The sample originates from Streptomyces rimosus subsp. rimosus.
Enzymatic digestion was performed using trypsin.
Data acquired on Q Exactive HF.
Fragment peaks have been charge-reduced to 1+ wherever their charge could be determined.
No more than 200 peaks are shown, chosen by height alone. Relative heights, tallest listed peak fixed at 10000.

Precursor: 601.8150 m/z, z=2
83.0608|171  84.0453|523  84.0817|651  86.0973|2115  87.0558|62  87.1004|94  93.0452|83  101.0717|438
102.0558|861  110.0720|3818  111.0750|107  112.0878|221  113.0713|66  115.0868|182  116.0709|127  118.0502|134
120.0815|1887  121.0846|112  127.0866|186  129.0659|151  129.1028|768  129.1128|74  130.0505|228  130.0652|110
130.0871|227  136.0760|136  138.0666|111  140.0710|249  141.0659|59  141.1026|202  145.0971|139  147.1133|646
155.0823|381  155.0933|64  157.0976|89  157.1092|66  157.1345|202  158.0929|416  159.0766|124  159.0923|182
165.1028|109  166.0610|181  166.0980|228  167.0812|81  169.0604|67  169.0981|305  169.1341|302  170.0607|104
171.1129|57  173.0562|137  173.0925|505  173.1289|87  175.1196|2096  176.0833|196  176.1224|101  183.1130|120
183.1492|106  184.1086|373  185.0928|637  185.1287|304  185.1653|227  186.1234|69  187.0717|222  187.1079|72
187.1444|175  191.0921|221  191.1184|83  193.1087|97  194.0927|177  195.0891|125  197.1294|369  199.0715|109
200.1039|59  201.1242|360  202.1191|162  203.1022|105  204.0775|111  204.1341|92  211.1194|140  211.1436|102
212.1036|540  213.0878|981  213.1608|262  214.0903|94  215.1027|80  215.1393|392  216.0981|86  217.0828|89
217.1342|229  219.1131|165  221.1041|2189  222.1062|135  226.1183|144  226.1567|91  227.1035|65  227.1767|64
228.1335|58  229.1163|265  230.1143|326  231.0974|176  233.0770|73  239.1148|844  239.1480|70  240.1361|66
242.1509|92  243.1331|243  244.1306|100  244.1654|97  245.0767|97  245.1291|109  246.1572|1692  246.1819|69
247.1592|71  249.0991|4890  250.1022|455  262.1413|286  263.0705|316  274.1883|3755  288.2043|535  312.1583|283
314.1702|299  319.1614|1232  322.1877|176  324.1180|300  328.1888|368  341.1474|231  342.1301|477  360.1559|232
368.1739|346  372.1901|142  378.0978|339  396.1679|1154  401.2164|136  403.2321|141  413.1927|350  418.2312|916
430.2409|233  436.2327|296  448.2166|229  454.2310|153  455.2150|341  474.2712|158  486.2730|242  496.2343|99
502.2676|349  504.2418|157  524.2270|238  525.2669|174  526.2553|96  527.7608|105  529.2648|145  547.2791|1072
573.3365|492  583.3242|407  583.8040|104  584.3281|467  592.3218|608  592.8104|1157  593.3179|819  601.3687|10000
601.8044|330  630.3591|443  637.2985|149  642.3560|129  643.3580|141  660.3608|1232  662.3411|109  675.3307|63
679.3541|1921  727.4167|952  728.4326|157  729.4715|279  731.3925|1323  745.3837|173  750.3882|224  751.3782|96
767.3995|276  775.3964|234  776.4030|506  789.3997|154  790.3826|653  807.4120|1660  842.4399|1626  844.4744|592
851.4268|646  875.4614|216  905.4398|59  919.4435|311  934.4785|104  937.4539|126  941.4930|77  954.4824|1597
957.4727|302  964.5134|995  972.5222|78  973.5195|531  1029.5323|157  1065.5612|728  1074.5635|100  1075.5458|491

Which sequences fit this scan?
#1 QTELALEVGDK (99%)

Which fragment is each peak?
imm L/I = 86.0973, y7 = 731.3925, y3 = 319.1614, y6 = 660.3608, p-H2O++ = 592.8104, y5 = 547.2791, b2-NH3 = 213.0878, y4 = 418.2312, imm E = 102.0558, y1-H2O = 129.1028, imm K-NH3 = 84.0817, y1 = 147.1133, y8 = 844.4744, b2-H2O = 212.1036, y9 = 973.5195, imm E-H2O = 84.0453, b3-NH3 = 342.1301, a1 = 101.0717, b4-NH3 = 455.2150, b2 = 230.1143, internal-ELA = 314.1702, y2 = 262.1413, b7-H2O = 767.3995, b3-H2O = 341.1474, y1-NH3 = 130.0871, b5-H2O = 525.2669, a2 = 202.1191, b4-H2O = 454.2310, y5-H2O = 529.2648, y6-H2O = 642.3560, y2-H2O = 244.1306, y10 = 1074.5635, b5-NH3 = 526.2553, imm L/I iso1 = 87.1004, b2-NH3 iso1 = 214.0903, b9 = 941.4930

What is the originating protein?
Proline--tRNA ligase (proS1, A0ABY3YXE9), residues 487 to 497.

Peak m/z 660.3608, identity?
The peak at m/z 660.3608 is y6: the last 6 residues (LEVGDK), charge 1+.

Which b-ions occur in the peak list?
b2 and b9.

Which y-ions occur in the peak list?
y1, y2, y3, y4, y5, y6, y7, y8, y9 and y10.